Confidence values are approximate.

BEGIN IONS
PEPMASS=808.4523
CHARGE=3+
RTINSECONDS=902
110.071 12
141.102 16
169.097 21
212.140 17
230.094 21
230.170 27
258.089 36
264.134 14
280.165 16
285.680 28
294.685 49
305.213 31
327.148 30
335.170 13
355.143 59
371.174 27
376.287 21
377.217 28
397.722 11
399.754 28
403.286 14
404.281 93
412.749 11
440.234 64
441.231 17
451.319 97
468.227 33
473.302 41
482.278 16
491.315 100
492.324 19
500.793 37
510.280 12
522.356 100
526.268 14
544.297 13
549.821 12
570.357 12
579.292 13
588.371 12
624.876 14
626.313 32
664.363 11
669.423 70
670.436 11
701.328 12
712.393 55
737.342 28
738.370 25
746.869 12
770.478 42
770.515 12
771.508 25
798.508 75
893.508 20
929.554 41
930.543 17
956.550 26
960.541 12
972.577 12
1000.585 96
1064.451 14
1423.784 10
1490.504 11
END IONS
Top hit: [+304.2071]-VSPPLMAPPC[+57.0215]IWTFAK[+304.2071]
Confidence: 99%
Formula: C102[13C]14H181N21[15N]4O26S2 | Calculated monoisotopic mass: 2422.3402 Da | Precursor mass error: -2.1 ppm | Share of listed intensity explained: 61% | Cleavages seen: 11 of 15 | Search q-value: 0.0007 | Protein: Protein TMED8 (TMED8, Q6PL24) | Observed mass: 2422.335 Da | Stretches of unproven order: P4-L5, P8-I11
Annotation: 491.315 [b2] | 522.356 [y2] | 451.319 [y1] | 1000.585 [b7] | 404.281 [b1] | 798.508 [b5] | 669.423 [y3] | 355.143 [PPC[+57.0215] internal] | 712.393 [y9++] | 770.478 [y4] | 929.554 [b6] | 473.302 [b2-H2O] | 258.089 [PC[+57.0215] internal] | 468.227 [PPC[+57.0215]I internal] | 305.213 [tag ion] | 371.174 [PC[+57.0215]I internal] | 956.550 [y5] | 376.287 [a1] | 230.094 [PC[+57.0215]-CO internal] | 169.097 [AP internal] | 141.102 [AP-CO internal] | 570.357 [b3-H2O] | 510.280 [PPLMA internal] | 588.371 [b3] | 770.515 [a5] | 1423.784 [y9]

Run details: Species: Homo sapiens. Sample conditions: run type: fraction series; material: spinal cord tissue; extract: high-pH reversed-phase peptide fraction; fraction: 54. The peptides result from digestion with trypsin. Peptides were fragmented with HCD and the spectra were recorded on Orbitrap Astral.